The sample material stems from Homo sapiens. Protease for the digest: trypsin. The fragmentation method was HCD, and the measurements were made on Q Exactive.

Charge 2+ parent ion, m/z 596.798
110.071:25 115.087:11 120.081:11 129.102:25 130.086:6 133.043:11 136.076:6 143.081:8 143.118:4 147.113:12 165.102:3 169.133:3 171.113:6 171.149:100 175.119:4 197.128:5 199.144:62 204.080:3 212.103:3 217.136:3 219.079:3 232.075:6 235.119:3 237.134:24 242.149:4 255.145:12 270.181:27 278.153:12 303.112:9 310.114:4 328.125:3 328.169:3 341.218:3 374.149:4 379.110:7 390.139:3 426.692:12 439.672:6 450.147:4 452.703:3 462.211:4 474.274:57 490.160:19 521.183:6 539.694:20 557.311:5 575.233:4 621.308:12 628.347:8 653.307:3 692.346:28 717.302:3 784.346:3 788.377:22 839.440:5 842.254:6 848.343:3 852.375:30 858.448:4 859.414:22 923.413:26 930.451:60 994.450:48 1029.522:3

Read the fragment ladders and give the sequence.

Precursor m/z 596.798 at 2+ works out to 1191.581 Da neutral mass.

The y series is read from the C-terminus and starts from water plus a proton (19.018):
y1 147.113: +128.095 = K
y2 278.153: +131.040 = M
y4 474.274: +196.121 = maybe P + V; order not shown
y5 621.308: +147.034 = M(+15.99)
y6 692.346: +71.038 = A
y7 852.375: +160.029 = C(+57.02)
y8 923.413: +71.038 = A
y9 994.450: +71.037 = A
Final y -> MH+: 198.14 = tentatively V + V

b series | from N-terminus | start H+ (1.007):
b2 199.144: +198.137 = tentatively V + V
b3 270.181: +71.037 = A
b4 341.218: +71.037 = A

Putting the steps together: <gap 198.137>AAC[+57.0215]AM[+15.9949]<gap 196.121>MK. This is not a full sequence.

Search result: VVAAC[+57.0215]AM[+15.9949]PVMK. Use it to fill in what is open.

- VV: calculated 198.137, observed 198.137
- PV: calculated 196.121, observed 196.121
Whole peptide: calculated 1191.581 Da, measured 1191.581.

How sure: almost certain, 99%
Identified fragments: 171.15 = a2, 199.14 = b2, 930.45 = y9-CH4SO, 474.27 = y4, 994.45 = y9, 852.38 = y7, 692.35 = y6, 270.18 = b3, 923.41 = y8, 129.10 = y1-H2O, 859.41 = y8-CH4SO, 788.38 = y7-CH4SO, 278.15 = y2, 147.11 = y1, 426.69 = y7++, 621.31 = y5, 133.04 = Imm-C(cam), 115.09 = internal AA-CO, 303.11 = internal AAC[+57.0215], 143.08 = internal AA, 628.35 = y6-CH4SO, 379.11 = internal C[+57.0215]AM[+15.9949], 130.09 = y1-NH3, 171.11 = internal VA, 232.08 = internal AC[+57.0215], 557.31 = y5-CH4SO, 197.13 = internal PV, 143.12 = internal VA-CO, 242.15 = internal VAA, 450.15 = internal AC[+57.0215]AM[+15.9949], 462.21 = y8++, 374.15 = internal AAC[+57.0215]A, 169.13 = internal PV-CO, 341.22 = b4, 328.17 = internal PVM, 219.08 = internal AM[+15.9949], 204.08 = internal AC[+57.0215]-CO, 1029.52 = y10-CH4SO